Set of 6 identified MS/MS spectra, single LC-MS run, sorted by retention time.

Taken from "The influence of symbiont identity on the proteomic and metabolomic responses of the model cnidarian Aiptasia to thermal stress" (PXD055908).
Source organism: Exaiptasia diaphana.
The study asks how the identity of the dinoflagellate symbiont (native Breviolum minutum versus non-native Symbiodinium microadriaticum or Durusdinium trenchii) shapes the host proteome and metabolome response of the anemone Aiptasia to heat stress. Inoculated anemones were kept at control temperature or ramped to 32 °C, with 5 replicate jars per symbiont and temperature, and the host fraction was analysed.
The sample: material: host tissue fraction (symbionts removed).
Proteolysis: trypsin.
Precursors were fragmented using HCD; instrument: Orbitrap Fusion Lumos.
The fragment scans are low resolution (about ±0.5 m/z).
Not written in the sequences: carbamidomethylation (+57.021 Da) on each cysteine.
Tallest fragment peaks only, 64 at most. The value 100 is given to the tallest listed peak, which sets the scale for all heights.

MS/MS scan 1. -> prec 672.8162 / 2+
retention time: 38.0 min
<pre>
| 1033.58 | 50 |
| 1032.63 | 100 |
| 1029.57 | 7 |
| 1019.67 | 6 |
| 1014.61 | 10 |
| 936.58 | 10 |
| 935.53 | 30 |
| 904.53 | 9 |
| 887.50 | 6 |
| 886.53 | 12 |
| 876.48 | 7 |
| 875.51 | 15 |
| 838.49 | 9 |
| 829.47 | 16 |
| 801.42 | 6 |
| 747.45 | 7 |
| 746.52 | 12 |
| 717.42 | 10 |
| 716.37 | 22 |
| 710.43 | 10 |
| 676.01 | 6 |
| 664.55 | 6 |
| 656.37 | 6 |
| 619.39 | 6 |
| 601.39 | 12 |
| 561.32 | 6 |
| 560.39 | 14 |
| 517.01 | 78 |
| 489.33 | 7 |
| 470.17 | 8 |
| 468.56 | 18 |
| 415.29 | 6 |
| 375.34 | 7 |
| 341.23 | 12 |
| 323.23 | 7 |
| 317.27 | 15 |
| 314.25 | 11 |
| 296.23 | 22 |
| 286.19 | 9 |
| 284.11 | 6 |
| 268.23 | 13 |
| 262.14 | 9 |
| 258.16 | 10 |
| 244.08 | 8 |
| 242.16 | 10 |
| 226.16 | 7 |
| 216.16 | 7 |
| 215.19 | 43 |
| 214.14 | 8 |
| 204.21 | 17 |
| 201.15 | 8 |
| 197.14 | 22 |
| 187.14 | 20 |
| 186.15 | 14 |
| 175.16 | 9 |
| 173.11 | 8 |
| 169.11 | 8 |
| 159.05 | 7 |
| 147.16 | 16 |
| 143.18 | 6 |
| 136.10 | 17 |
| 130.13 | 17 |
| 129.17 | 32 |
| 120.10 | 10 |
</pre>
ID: [Gln->pyro-Glu]-QTAGEESVANLDK
ID confidence: 90%
Explained peaks:
<pre>
| 1033.58 | 50 | = unknown
| 1032.63 | 100 | = unknown
| 1029.57 | 7 | = unknown
| 1019.67 | 6 | = unknown
| 1014.61 | 10 | = unknown
| 936.58 | 10 | = unknown
| 935.53 | 30 | = unknown
| 904.53 | 9 | = unknown
| 887.50 | 6 | = unknown
| 886.53 | 12 | = unknown
| 876.48 | 7 | = y8+ isotope
| 875.51 | 15 | = y8+
| 838.49 | 9 | = b9-H2O+
| 829.47 | 16 | = unknown
| 801.42 | 6 | = unknown
| 747.45 | 7 | = y7+ isotope
| 746.52 | 12 | = y7+
| 717.42 | 10 | = unknown
| 716.37 | 22 | = unknown
| 710.43 | 10 | = unknown
| 676.01 | 6 | = unknown
| 664.55 | 6 | = unknown
| 656.37 | 6 | = unknown
| 619.39 | 6 | = unknown
| 601.39 | 12 | = unknown
| 561.32 | 6 | = y5+ isotope
| 560.39 | 14 | = y5+
| 517.01 | 78 | = unknown
| 489.33 | 7 | = y4+
| 470.17 | 8 | = b5+
| 468.56 | 18 | = unknown
| 415.29 | 6 | = unknown
| 375.34 | 7 | = y3+
| 341.23 | 12 | = b4+
| 323.23 | 7 | = b4-H2O+
| 317.27 | 15 | = unknown
| 314.25 | 11 | = unknown
| 296.23 | 22 | = unknown
| 286.19 | 9 | = unknown
| 284.11 | 6 | = b3+
| 268.23 | 13 | = unknown
| 262.14 | 9 | = y2+
| 258.16 | 10 | = unknown
| 244.08 | 8 | = unknown
| 242.16 | 10 | = unknown
| 226.16 | 7 | = unknown
| 216.16 | 7 | = unknown
| 215.19 | 43 | = unknown
| 214.14 | 8 | = unknown
| 204.21 | 17 | = unknown
| 201.15 | 8 | = unknown
| 197.14 | 22 | = unknown
| 187.14 | 20 | = unknown
| 186.15 | 14 | = unknown
| 175.16 | 9 | = unknown
| 173.11 | 8 | = unknown
| 169.11 | 8 | = unknown
| 159.05 | 7 | = unknown
| 147.16 | 16 | = y1+
| 143.18 | 6 | = unknown
| 136.10 | 17 | = unknown
| 130.13 | 17 | = unknown
| 129.17 | 32 | = y1-H2O+
| 120.10 | 10 | = unknown
</pre>

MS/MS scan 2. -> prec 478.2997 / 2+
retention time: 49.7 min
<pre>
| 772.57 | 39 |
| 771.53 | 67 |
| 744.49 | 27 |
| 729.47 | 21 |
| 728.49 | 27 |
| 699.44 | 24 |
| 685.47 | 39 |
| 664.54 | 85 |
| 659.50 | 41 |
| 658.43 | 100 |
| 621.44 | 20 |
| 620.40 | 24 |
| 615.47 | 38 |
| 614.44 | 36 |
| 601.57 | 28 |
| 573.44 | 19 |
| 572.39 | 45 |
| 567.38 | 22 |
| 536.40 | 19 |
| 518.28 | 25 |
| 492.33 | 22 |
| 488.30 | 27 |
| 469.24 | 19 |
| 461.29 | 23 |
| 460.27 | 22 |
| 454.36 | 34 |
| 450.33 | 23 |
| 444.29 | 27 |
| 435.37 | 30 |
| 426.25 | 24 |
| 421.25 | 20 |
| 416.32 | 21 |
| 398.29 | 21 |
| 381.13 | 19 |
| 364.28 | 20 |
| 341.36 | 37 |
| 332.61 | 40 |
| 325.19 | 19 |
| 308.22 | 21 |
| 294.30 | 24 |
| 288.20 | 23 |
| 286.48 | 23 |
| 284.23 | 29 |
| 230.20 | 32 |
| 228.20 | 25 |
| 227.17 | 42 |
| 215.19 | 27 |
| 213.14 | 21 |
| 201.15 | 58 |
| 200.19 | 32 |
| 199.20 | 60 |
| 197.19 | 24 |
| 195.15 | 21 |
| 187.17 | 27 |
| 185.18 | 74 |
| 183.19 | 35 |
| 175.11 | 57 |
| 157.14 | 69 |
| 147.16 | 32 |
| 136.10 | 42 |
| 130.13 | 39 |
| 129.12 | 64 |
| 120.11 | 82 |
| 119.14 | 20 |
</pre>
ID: ALLGLEAIR
ID confidence: 99%
Explained peaks:
<pre>
| 772.57 | 39 | = y7+ isotope
| 771.53 | 67 | = y7+
| 744.49 | 27 | = unknown
| 729.47 | 21 | = unknown
| 728.49 | 27 | = unknown
| 699.44 | 24 | = unknown
| 685.47 | 39 | = unknown
| 664.54 | 85 | = unknown
| 659.50 | 41 | = y6+ isotope
| 658.43 | 100 | = y6+
| 621.44 | 20 | = unknown
| 620.40 | 24 | = unknown
| 615.47 | 38 | = unknown
| 614.44 | 36 | = unknown
| 601.57 | 28 | = y5+
| 573.44 | 19 | = unknown
| 572.39 | 45 | = unknown
| 567.38 | 22 | = unknown
| 536.40 | 19 | = unknown
| 518.28 | 25 | = unknown
| 492.33 | 22 | = unknown
| 488.30 | 27 | = y4+
| 469.24 | 19 | = prec-H2O++
| 461.29 | 23 | = unknown
| 460.27 | 22 | = unknown
| 454.36 | 34 | = unknown
| 450.33 | 23 | = b5-H2O+
| 444.29 | 27 | = unknown
| 435.37 | 30 | = unknown
| 426.25 | 24 | = unknown
| 421.25 | 20 | = unknown
| 416.32 | 21 | = unknown
| 398.29 | 21 | = unknown
| 381.13 | 19 | = unknown
| 364.28 | 20 | = unknown
| 341.36 | 37 | = y3-H2O+
| 332.61 | 40 | = unknown
| 325.19 | 19 | = unknown
| 308.22 | 21 | = unknown
| 294.30 | 24 | = unknown
| 288.20 | 23 | = y2+
| 286.48 | 23 | = unknown
| 284.23 | 29 | = unknown
| 230.20 | 32 | = unknown
| 228.20 | 25 | = unknown
| 227.17 | 42 | = unknown
| 215.19 | 27 | = unknown
| 213.14 | 21 | = unknown
| 201.15 | 58 | = unknown
| 200.19 | 32 | = unknown
| 199.20 | 60 | = unknown
| 197.19 | 24 | = unknown
| 195.15 | 21 | = unknown
| 187.17 | 27 | = unknown
| 185.18 | 74 | = b2+
| 183.19 | 35 | = unknown
| 175.11 | 57 | = y1+
| 157.14 | 69 | = a2+ or y1-H2O+
| 147.16 | 32 | = unknown
| 136.10 | 42 | = unknown
| 130.13 | 39 | = unknown
| 129.12 | 64 | = unknown
| 120.11 | 82 | = unknown
| 119.14 | 20 | = unknown
</pre>

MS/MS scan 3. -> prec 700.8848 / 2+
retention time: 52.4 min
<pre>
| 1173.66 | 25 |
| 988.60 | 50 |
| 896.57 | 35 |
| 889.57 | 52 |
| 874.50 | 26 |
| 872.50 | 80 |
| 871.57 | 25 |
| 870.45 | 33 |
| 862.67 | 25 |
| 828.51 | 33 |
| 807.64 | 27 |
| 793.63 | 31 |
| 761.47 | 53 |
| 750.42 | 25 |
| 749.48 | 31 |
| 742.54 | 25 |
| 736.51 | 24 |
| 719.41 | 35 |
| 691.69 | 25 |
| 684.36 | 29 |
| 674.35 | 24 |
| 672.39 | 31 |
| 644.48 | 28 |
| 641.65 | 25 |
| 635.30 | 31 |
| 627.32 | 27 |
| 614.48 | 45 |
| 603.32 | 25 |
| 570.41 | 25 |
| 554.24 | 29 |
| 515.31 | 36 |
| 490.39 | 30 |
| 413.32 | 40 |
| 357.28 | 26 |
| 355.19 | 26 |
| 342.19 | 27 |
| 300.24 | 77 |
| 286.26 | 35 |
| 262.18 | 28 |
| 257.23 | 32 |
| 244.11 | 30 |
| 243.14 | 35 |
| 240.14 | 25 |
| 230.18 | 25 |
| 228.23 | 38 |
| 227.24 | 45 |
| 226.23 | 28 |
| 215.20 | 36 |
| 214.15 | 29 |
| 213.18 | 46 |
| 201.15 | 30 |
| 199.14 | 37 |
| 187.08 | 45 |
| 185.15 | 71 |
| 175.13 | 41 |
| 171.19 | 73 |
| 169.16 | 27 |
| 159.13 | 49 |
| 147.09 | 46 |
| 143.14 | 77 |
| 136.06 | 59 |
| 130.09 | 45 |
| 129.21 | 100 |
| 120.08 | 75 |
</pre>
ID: AVELVQSAIDLDK
ID confidence: 99%
Explained peaks:
<pre>
| 1173.66 | 25 | = unknown
| 988.60 | 50 | = y9+
| 896.57 | 35 | = unknown
| 889.57 | 52 | = y8+
| 874.50 | 26 | = unknown
| 872.50 | 80 | = unknown
| 871.57 | 25 | = unknown
| 870.45 | 33 | = unknown
| 862.67 | 25 | = unknown
| 828.51 | 33 | = unknown
| 807.64 | 27 | = unknown
| 793.63 | 31 | = unknown
| 761.47 | 53 | = y7+
| 750.42 | 25 | = unknown
| 749.48 | 31 | = unknown
| 742.54 | 25 | = unknown
| 736.51 | 24 | = unknown
| 719.41 | 35 | = unknown
| 691.69 | 25 | = unknown
| 684.36 | 29 | = unknown
| 674.35 | 24 | = y6+
| 672.39 | 31 | = unknown
| 644.48 | 28 | = unknown
| 641.65 | 25 | = unknown
| 635.30 | 31 | = unknown
| 627.32 | 27 | = unknown
| 614.48 | 45 | = unknown
| 603.32 | 25 | = y5+
| 570.41 | 25 | = unknown
| 554.24 | 29 | = unknown
| 515.31 | 36 | = unknown
| 490.39 | 30 | = y4+
| 413.32 | 40 | = b4+
| 357.28 | 26 | = y3-H2O+
| 355.19 | 26 | = unknown
| 342.19 | 27 | = unknown
| 300.24 | 77 | = b3+
| 286.26 | 35 | = unknown
| 262.18 | 28 | = y2+
| 257.23 | 32 | = unknown
| 244.11 | 30 | = unknown
| 243.14 | 35 | = unknown
| 240.14 | 25 | = unknown
| 230.18 | 25 | = unknown
| 228.23 | 38 | = unknown
| 227.24 | 45 | = unknown
| 226.23 | 28 | = unknown
| 215.20 | 36 | = unknown
| 214.15 | 29 | = unknown
| 213.18 | 46 | = unknown
| 201.15 | 30 | = unknown
| 199.14 | 37 | = unknown
| 187.08 | 45 | = unknown
| 185.15 | 71 | = unknown
| 175.13 | 41 | = unknown
| 171.19 | 73 | = b2+
| 169.16 | 27 | = unknown
| 159.13 | 49 | = unknown
| 147.09 | 46 | = y1+
| 143.14 | 77 | = a2+
| 136.06 | 59 | = unknown
| 130.09 | 45 | = unknown
| 129.21 | 100 | = y1-H2O+
| 120.08 | 75 | = unknown
</pre>

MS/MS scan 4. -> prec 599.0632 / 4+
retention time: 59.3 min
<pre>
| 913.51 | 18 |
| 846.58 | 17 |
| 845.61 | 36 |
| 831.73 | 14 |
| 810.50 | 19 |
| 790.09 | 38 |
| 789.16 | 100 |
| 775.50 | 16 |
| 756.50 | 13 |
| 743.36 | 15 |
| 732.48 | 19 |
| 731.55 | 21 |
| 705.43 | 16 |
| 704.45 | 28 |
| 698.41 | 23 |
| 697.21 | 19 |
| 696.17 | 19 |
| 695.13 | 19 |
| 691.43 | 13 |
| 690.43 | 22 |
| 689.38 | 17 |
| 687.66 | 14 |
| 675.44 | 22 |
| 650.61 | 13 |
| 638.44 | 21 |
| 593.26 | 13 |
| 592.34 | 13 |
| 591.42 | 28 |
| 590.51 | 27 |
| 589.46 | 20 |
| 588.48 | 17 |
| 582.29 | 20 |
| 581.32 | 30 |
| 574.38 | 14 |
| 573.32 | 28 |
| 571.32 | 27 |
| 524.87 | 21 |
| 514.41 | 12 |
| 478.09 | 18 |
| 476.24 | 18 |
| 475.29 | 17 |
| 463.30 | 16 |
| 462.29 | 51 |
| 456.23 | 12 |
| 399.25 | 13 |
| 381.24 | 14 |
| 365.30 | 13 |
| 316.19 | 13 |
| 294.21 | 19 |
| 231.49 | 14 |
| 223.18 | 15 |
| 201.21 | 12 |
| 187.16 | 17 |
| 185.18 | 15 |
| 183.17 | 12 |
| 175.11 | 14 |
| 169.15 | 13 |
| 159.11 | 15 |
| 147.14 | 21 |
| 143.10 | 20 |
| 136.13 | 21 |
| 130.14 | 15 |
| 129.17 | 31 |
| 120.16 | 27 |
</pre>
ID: VSDPNKDIVEHDLNILEPAFK
ID confidence: 99%
Explained peaks:
<pre>
| 913.51 | 18 | = y8-H2O+
| 846.58 | 17 | = unknown
| 845.61 | 36 | = b15++
| 831.73 | 14 | = unknown
| 810.50 | 19 | = unknown
| 790.09 | 38 | = unknown
| 789.16 | 100 | = b14++
| 775.50 | 16 | = unknown
| 756.50 | 13 | = b7+
| 743.36 | 15 | = unknown
| 732.48 | 19 | = unknown
| 731.55 | 21 | = unknown
| 705.43 | 16 | = y6+ isotope
| 704.45 | 28 | = y6+
| 698.41 | 23 | = unknown
| 697.21 | 19 | = unknown
| 696.17 | 19 | = unknown
| 695.13 | 19 | = unknown
| 691.43 | 13 | = unknown
| 690.43 | 22 | = unknown
| 689.38 | 17 | = unknown
| 687.66 | 14 | = unknown
| 675.44 | 22 | = b12++
| 650.61 | 13 | = unknown
| 638.44 | 21 | = unknown
| 593.26 | 13 | = unknown
| 592.34 | 13 | = y5+ isotope
| 591.42 | 28 | = y5+
| 590.51 | 27 | = unknown
| 589.46 | 20 | = unknown
| 588.48 | 17 | = unknown
| 582.29 | 20 | = unknown
| 581.32 | 30 | = unknown
| 574.38 | 14 | = y5-H2O+ isotope
| 573.32 | 28 | = y5-H2O+
| 571.32 | 27 | = unknown
| 524.87 | 21 | = unknown
| 514.41 | 12 | = unknown
| 478.09 | 18 | = unknown
| 476.24 | 18 | = unknown
| 475.29 | 17 | = unknown
| 463.30 | 16 | = y4+ isotope
| 462.29 | 51 | = y4+
| 456.23 | 12 | = unknown
| 399.25 | 13 | = b4+
| 381.24 | 14 | = b4-H2O+
| 365.30 | 13 | = y3+
| 316.19 | 13 | = unknown
| 294.21 | 19 | = y2+
| 231.49 | 14 | = unknown
| 223.18 | 15 | = unknown
| 201.21 | 12 | = unknown
| 187.16 | 17 | = b2+
| 185.18 | 15 | = unknown
| 183.17 | 12 | = unknown
| 175.11 | 14 | = unknown
| 169.15 | 13 | = b2-H2O+
| 159.11 | 15 | = a2+
| 147.14 | 21 | = y1+
| 143.10 | 20 | = unknown
| 136.13 | 21 | = unknown
| 130.14 | 15 | = unknown
| 129.17 | 31 | = y1-H2O+
| 120.16 | 27 | = imm(F)
</pre>

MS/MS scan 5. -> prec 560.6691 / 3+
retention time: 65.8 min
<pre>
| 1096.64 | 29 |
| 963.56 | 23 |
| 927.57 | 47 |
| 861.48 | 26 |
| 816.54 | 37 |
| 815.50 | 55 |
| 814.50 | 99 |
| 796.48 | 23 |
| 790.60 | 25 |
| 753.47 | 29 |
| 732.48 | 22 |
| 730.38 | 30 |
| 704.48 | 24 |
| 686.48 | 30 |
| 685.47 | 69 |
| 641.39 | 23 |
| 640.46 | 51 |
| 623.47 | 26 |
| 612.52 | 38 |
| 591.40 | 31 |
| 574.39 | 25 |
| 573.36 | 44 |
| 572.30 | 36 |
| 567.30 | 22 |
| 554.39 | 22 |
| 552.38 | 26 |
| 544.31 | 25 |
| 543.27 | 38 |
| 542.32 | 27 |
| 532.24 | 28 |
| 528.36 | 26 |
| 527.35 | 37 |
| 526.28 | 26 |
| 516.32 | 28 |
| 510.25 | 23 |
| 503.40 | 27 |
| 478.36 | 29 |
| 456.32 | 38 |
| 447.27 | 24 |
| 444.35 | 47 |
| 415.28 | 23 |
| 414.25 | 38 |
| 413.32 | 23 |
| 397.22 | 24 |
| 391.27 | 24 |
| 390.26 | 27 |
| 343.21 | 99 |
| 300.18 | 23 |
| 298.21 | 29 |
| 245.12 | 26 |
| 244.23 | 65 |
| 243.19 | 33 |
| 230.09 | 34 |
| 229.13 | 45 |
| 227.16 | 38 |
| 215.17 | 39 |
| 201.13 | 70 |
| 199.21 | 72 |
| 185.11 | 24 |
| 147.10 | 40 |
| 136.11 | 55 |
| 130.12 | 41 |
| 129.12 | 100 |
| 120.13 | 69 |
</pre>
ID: LINDIALLELQTPVK
ID confidence: 99%
Explained peaks:
<pre>
| 1096.64 | 29 | = unknown
| 963.56 | 23 | = unknown
| 927.57 | 47 | = y8+
| 861.48 | 26 | = unknown
| 816.54 | 37 | = unknown
| 815.50 | 55 | = y7+ isotope
| 814.50 | 99 | = y7+
| 796.48 | 23 | = y7-H2O+
| 790.60 | 25 | = unknown
| 753.47 | 29 | = b7+
| 732.48 | 22 | = unknown
| 730.38 | 30 | = unknown
| 704.48 | 24 | = unknown
| 686.48 | 30 | = y6+ isotope
| 685.47 | 69 | = y6+
| 641.39 | 23 | = b6+ isotope
| 640.46 | 51 | = b6+
| 623.47 | 26 | = b6-NH3+
| 612.52 | 38 | = unknown
| 591.40 | 31 | = unknown
| 574.39 | 25 | = unknown
| 573.36 | 44 | = unknown
| 572.30 | 36 | = y5+
| 567.30 | 22 | = unknown
| 554.39 | 22 | = y5-H2O+
| 552.38 | 26 | = b5-NH3+
| 544.31 | 25 | = unknown
| 543.27 | 38 | = unknown
| 542.32 | 27 | = unknown
| 532.24 | 28 | = unknown
| 528.36 | 26 | = unknown
| 527.35 | 37 | = unknown
| 526.28 | 26 | = unknown
| 516.32 | 28 | = unknown
| 510.25 | 23 | = unknown
| 503.40 | 27 | = unknown
| 478.36 | 29 | = unknown
| 456.32 | 38 | = b4+
| 447.27 | 24 | = unknown
| 444.35 | 47 | = y4+
| 415.28 | 23 | = unknown
| 414.25 | 38 | = unknown
| 413.32 | 23 | = unknown
| 397.22 | 24 | = unknown
| 391.27 | 24 | = unknown
| 390.26 | 27 | = unknown
| 343.21 | 99 | = y3+
| 300.18 | 23 | = unknown
| 298.21 | 29 | = unknown
| 245.12 | 26 | = unknown
| 244.23 | 65 | = unknown
| 243.19 | 33 | = unknown
| 230.09 | 34 | = unknown
| 229.13 | 45 | = unknown
| 227.16 | 38 | = b2+
| 215.17 | 39 | = unknown
| 201.13 | 70 | = unknown
| 199.21 | 72 | = a2+
| 185.11 | 24 | = unknown
| 147.10 | 40 | = y1+
| 136.11 | 55 | = unknown
| 130.12 | 41 | = unknown
| 129.12 | 100 | = y1-H2O+
| 120.13 | 69 | = unknown
</pre>

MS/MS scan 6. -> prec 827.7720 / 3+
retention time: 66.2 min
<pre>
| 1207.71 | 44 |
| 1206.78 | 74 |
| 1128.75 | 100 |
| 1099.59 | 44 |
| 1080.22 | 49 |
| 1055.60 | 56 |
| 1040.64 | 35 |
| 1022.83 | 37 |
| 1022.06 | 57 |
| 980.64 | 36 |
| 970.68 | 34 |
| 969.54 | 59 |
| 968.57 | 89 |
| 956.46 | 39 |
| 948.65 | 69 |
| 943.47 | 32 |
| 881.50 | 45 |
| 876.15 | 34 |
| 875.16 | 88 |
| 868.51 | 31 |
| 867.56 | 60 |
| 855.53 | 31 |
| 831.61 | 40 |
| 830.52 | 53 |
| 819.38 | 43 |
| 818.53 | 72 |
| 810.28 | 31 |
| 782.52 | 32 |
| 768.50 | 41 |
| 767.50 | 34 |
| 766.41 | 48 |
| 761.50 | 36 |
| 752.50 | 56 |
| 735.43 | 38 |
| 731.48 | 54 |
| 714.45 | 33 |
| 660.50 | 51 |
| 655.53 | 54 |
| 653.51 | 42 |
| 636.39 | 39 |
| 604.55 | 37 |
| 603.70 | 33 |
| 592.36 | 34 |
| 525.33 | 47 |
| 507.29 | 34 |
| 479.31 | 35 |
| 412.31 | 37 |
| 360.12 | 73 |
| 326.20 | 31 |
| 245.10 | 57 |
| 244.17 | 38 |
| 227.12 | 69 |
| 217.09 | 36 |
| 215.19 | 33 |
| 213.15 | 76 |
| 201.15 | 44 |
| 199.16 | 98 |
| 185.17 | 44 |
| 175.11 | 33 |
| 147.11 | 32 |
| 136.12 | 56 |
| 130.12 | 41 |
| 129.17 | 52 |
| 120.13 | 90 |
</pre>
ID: LLPDFFLDEANPEVLLKDHQK
ID confidence: 99%
Explained peaks:
<pre>
| 1207.71 | 44 | = y10+ isotope
| 1206.78 | 74 | = y10+
| 1128.75 | 100 | = unknown
| 1099.59 | 44 | = unknown
| 1080.22 | 49 | = unknown
| 1055.60 | 56 | = unknown
| 1040.64 | 35 | = unknown
| 1022.83 | 37 | = unknown
| 1022.06 | 57 | = y17++
| 980.64 | 36 | = y8+
| 970.68 | 34 | = unknown
| 969.54 | 59 | = unknown
| 968.57 | 89 | = unknown
| 956.46 | 39 | = unknown
| 948.65 | 69 | = y16++
| 943.47 | 32 | = unknown
| 881.50 | 45 | = y7+
| 876.15 | 34 | = unknown
| 875.16 | 88 | = y15++
| 868.51 | 31 | = unknown
| 867.56 | 60 | = unknown
| 855.53 | 31 | = unknown
| 831.61 | 40 | = unknown
| 830.52 | 53 | = unknown
| 819.38 | 43 | = unknown
| 818.53 | 72 | = y14++
| 810.28 | 31 | = unknown
| 782.52 | 32 | = unknown
| 768.50 | 41 | = y6+
| 767.50 | 34 | = unknown
| 766.41 | 48 | = unknown
| 761.50 | 36 | = unknown
| 752.50 | 56 | = unknown
| 735.43 | 38 | = unknown
| 731.48 | 54 | = unknown
| 714.45 | 33 | = unknown
| 660.50 | 51 | = unknown
| 655.53 | 54 | = y5+
| 653.51 | 42 | = unknown
| 636.39 | 39 | = unknown
| 604.55 | 37 | = unknown
| 603.70 | 33 | = unknown
| 592.36 | 34 | = unknown
| 525.33 | 47 | = unknown
| 507.29 | 34 | = unknown
| 479.31 | 35 | = unknown
| 412.31 | 37 | = y3+
| 360.12 | 73 | = unknown
| 326.20 | 31 | = unknown
| 245.10 | 57 | = unknown
| 244.17 | 38 | = unknown
| 227.12 | 69 | = b2+
| 217.09 | 36 | = unknown
| 215.19 | 33 | = unknown
| 213.15 | 76 | = unknown
| 201.15 | 44 | = unknown
| 199.16 | 98 | = a2+
| 185.17 | 44 | = unknown
| 175.11 | 33 | = unknown
| 147.11 | 32 | = y1+
| 136.12 | 56 | = unknown
| 130.12 | 41 | = unknown
| 129.17 | 52 | = unknown
| 120.13 | 90 | = imm(F)
</pre>